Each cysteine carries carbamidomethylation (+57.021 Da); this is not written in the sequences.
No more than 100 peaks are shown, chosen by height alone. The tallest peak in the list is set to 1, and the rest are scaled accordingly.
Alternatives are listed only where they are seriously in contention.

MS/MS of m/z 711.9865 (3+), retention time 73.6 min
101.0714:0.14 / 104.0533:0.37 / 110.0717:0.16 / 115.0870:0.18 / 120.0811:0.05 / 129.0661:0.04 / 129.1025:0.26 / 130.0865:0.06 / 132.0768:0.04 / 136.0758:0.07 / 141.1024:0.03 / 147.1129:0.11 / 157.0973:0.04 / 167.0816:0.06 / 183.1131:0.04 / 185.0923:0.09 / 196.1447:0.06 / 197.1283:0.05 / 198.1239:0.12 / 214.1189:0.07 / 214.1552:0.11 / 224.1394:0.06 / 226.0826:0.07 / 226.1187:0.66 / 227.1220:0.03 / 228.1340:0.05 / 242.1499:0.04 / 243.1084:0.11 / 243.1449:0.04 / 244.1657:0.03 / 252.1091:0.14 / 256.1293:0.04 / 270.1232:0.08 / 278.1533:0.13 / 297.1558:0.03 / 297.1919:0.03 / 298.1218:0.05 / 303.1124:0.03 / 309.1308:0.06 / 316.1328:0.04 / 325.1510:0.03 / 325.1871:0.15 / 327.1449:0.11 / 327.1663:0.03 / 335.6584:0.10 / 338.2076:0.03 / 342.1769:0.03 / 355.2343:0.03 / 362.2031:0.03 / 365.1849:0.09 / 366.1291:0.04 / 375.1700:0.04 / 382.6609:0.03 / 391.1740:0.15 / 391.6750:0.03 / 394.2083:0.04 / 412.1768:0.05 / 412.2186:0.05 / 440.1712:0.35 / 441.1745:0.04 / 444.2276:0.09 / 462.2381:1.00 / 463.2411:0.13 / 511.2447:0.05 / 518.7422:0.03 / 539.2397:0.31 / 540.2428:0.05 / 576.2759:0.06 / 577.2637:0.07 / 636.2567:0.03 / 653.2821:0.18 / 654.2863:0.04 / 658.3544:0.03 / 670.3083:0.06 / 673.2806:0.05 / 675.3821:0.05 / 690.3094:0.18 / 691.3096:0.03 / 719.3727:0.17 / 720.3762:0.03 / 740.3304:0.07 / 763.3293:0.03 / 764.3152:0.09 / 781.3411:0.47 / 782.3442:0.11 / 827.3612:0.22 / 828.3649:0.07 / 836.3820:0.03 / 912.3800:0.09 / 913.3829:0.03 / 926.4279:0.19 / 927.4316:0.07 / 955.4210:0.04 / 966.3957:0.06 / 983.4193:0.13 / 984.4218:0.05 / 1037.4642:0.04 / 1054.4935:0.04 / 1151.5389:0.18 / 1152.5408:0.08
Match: HNGMVNQMAPQVSYDPSMK (high)
Formula: C89H140N26O29S3; Calculated mass: 2132.9442 Da; Mass error: -3.0 ppm; Intensity explained: 83%; Precursor neutral mass: 2132.938 Da
Peak labels:
- imm(Q), 101.0714
- imm(M), 104.0533
- imm(H), 110.0717
- y1-H2O, 129.1025
- y1-NH3, 130.0865
- imm(Y), 136.0758
- y1, 147.1129
- int. PS-CO, 157.0973
- int. PS-H2O, 167.0816
- int. PS, 185.0923
- int. PQ-CO, 198.1239
- int. VN, 214.1189
- int. PQ, 226.1187
- int. PQ M+1, 227.1220
- int. QV, 228.1340
- int. NQ, 243.1084
- b2, 252.1091
- b5^2, 270.1232
- y2, 278.1533
- int. APQ, 297.1558
- int. PSM-H2O, 298.1218
- int. NGM, 303.1124
- b3, 309.1308
- int. PSM, 316.1328
- int. PQV, 325.1871
- b6^2, 327.1449
- int. VNQ, 342.1769
- y3, 365.1849
- int. SYD, 366.1291
- b7-NH3^2, 382.6609
- b7^2, 391.1740
- b7^2 M+1, 391.6750
- a4, 412.1768
- int. PQVS, 412.2186
- b4, 440.1712
- b4 M+1, 441.1745
- y4-H2O, 444.2276
- y4, 462.2381
- y4 M+1, 463.2411
- a5, 511.2447
- y9-H2O^2, 518.7422
- b5, 539.2397
- b5 M+1, 540.2428
- y10^2, 576.2759
- y5, 577.2637
- b6-NH3, 636.2567
- b6, 653.2821
- b6 M+1, 654.2863
- int. PQVSYD, 690.3094
- int. PQVSYD M+1, 691.3096
- y6, 740.3304
- b7-H2O, 763.3293
- b7-NH3, 764.3152
- b7, 781.3411
- b7 M+1, 782.3442
- y7, 827.3612
- y7 M+1, 828.3649
- b8, 912.3800
- b8 M+1, 913.3829
- y8, 926.4279
- y8 M+1, 927.4316
- a9, 955.4210
- b9-NH3, 966.3957
- b9, 983.4193
- b9 M+1, 984.4218
- y9-NH3, 1037.4642
- y9, 1054.4935
- y10, 1151.5389
- y10 M+1, 1152.5408

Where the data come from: Species of origin: Mus musculus. Sample details: fraction: SAX fraction pH 11. Cleavage enzyme: trypsin. Spectra were acquired by HCD fragmentation.